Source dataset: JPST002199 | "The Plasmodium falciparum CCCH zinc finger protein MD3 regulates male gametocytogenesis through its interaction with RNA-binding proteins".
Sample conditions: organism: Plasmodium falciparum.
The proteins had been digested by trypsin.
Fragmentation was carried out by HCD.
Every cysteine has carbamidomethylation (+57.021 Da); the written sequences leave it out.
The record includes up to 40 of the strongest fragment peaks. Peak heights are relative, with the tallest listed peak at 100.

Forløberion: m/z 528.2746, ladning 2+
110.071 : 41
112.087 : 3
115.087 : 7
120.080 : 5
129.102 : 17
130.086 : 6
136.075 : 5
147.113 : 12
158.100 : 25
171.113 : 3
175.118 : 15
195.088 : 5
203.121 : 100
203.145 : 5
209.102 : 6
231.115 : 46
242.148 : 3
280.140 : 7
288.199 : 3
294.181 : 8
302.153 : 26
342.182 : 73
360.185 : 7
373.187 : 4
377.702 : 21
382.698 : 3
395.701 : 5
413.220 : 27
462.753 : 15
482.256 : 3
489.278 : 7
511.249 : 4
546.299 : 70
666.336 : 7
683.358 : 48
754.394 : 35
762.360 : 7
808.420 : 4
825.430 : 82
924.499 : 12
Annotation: H immonium = 110.071 | R-NH3 immonium = 112.087 | VA internal = 171.113 | y1 = 175.118 | HG internal = 195.088 | a2 = 203.121 | AH internal = 209.102 | b2 = 231.115 | VAA internal = 242.148 | AAH internal = 280.140 | y2 = 288.199 | b3 = 302.153 | y6²⁺ = 342.182 | b4 = 373.187 | y7²⁺ = 377.702 | y8²⁺ = 413.220 | y9²⁺ = 462.753 | y4 = 489.278 | y5 = 546.299 | y6-NH3 = 666.336 | y6 = 683.358 | y7 = 754.394 | y8 = 825.430 | y9 = 924.499
Leading candidate: MVAAHGNSLR, 99%
Modified residues: none
Chemical formula: C43H74N16O13S
Calculated monoisotopic mass: 1054.5342 Da
Error: +0.4 ppm
Intensity explained: 84%
Backbone bonds with an ion: 8 of 9
Precursor neutral mass: 1054.535 Da